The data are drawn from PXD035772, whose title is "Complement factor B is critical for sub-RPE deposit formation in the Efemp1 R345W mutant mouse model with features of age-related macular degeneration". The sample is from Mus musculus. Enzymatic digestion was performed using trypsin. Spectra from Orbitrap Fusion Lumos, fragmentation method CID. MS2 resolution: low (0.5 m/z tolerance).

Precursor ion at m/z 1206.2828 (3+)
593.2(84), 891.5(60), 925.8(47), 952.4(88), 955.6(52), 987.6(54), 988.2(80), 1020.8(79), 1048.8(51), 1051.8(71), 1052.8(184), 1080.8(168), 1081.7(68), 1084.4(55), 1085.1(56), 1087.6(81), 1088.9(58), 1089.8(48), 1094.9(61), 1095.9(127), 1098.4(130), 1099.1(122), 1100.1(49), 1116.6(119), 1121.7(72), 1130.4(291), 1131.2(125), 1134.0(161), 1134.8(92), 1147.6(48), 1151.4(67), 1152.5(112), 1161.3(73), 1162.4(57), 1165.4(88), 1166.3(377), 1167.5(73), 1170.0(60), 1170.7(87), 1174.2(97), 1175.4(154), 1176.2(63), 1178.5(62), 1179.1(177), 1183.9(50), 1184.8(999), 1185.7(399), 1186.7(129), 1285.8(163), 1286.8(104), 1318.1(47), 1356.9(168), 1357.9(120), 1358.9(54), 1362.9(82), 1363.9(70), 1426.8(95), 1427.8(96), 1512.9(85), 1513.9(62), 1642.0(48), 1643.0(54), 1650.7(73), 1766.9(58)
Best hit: (tmt)-SPSWISASMTEPLEHAEGVATPPVGEVTEK(tmt) with a sodium ion in place of a proton (+21.982 Da); the site is not settled [low]
Measured neutral mass: 3615.827 Da
Peak identities: y(9) (1184.8) | y(9) M+1 (1185.7) | b(20)++ (1166.3) | y(11) (1356.9) | y(10) (1285.8) | y(11) M+1 (1357.9) | y(20)++ (1170.7) | y(13) (1512.9) | y(9)++ (593.2) | y(8) (1087.6) | y(13) M+1 (1513.9) | y(6) (891.5) | y(14) (1642.0) | y(16)++ (925.8)